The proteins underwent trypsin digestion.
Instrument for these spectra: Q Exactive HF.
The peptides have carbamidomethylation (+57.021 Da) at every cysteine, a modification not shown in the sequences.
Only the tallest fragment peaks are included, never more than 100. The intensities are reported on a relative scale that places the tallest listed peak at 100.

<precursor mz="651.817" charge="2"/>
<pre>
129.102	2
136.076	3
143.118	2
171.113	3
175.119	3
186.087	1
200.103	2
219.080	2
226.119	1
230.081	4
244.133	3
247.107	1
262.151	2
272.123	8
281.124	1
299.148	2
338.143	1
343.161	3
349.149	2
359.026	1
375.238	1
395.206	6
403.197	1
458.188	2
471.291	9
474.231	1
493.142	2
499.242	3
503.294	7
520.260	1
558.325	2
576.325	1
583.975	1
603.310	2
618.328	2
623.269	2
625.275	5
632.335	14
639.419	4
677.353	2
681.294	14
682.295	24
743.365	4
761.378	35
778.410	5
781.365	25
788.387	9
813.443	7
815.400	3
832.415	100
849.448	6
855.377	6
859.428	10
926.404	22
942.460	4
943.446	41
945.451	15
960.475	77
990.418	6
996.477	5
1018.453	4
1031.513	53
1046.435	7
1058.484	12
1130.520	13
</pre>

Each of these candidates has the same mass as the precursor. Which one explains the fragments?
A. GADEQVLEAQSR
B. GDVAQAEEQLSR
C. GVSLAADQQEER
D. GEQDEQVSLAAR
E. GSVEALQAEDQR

(B)
b and y ions matched to peaks: 2 for A, 11 for B, 2 for C, 1 for D and 3 for E.

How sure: 0.99
Ions assigned:
175.119,y1
262.151,y2
375.238,y3
503.294,y4
632.335,y5
761.378,y6
832.415,y7
960.475,y8
1031.513,y9
272.123,b3
343.161,b4
743.365,y6-H2O
942.460,y8-H2O
943.446,y8-NH3
143.118,int(VA-CO)
171.113,int(VA)
200.103,int(AQ)
458.188,int(QAEE)